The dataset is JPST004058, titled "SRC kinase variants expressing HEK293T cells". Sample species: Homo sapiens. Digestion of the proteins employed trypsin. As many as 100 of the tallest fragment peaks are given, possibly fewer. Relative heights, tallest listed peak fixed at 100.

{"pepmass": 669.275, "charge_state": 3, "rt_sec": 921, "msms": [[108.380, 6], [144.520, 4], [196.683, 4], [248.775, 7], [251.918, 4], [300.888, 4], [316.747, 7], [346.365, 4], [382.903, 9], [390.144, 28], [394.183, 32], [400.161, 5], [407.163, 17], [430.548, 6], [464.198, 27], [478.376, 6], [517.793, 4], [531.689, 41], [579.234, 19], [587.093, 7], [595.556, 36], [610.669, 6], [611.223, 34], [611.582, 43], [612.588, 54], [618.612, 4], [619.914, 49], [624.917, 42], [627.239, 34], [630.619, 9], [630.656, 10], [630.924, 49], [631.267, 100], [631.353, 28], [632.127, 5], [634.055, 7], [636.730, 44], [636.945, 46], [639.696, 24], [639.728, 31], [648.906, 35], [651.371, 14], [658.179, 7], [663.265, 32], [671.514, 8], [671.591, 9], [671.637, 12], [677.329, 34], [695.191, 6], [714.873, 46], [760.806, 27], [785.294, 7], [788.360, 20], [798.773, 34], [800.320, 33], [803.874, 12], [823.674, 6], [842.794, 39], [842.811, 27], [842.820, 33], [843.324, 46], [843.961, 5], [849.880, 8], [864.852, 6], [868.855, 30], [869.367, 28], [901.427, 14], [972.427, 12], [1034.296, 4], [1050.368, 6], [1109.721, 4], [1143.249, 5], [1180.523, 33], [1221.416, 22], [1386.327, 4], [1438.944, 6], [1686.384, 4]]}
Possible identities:
1) DGPHGDY(+79.97)RGGEGPGHDFR | 90%
Elemental formula: C81H113N28O31P
Calculated monoisotopic mass: 2004.7864 Da
Matched intensity: 20%
Order not shown by the fragments: G2-P3, D6-E11, P13-H15, F17-R18
What each peak is: y14^2 (800.32), y15^2 (868.86), y17^3 (630.92), b4 (407.16), b5 (464.20), b11 (1221.42), b11^2 (611.22), b12^2 (639.73), b15^2 (785.29), b16^2 (842.81), p-H2O^3 (663.27)